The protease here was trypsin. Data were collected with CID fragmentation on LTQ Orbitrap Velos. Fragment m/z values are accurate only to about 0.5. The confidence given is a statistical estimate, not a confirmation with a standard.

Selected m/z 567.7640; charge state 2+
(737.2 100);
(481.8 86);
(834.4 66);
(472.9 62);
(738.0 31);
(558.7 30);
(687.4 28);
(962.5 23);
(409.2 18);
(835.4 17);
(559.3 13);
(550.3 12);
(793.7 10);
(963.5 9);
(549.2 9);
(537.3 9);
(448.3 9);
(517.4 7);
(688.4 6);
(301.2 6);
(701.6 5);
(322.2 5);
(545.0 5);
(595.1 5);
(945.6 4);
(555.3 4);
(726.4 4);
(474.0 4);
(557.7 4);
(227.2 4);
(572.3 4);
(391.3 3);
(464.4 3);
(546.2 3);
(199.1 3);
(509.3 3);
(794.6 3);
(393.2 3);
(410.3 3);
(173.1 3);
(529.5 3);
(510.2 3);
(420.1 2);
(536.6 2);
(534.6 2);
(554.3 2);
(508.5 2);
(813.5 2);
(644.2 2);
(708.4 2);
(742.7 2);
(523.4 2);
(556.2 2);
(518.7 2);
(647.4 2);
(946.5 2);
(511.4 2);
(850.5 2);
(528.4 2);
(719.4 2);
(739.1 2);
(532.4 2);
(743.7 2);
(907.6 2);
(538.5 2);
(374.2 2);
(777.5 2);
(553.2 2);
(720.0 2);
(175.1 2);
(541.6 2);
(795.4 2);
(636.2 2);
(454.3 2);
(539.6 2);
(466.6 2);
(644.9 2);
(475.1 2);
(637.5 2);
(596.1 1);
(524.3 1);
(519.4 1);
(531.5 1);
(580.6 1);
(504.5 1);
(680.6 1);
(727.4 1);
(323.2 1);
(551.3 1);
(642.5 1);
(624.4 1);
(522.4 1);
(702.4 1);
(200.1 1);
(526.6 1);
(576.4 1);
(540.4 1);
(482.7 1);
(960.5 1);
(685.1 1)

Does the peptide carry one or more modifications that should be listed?
The answer is no.

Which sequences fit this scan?
TAQFDYSFR
Confidence in the match: 0.99

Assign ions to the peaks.
y2 at 322.2, y3 at 409.2, y4 at 572.3, y5 at 687.4, y6 at 834.4, y7 at 962.5, y7²⁺ at 481.8, y8²⁺ at 517.4, b2 at 173.1, b3 at 301.2, b4 at 448.3, b6 at 726.4, b7 at 813.5, y3-H2O at 391.3, y4-H2O at 554.3, y4-NH3 at 555.3, y7-H2O²⁺ at 472.9, b6-H2O at 708.4, precursor-H2O²⁺ at 558.7, y3 M+1 at 410.3, y4-NH3 M+1 at 556.2, y5 M+1 at 688.4, b6 M+1 at 727.4, y6 M+1 at 835.4, y7 M+1 at 963.5

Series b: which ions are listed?
b2, b3, b4, b6 and b7.

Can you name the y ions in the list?
y2, y3, y4, y5, y6, y7 and y8.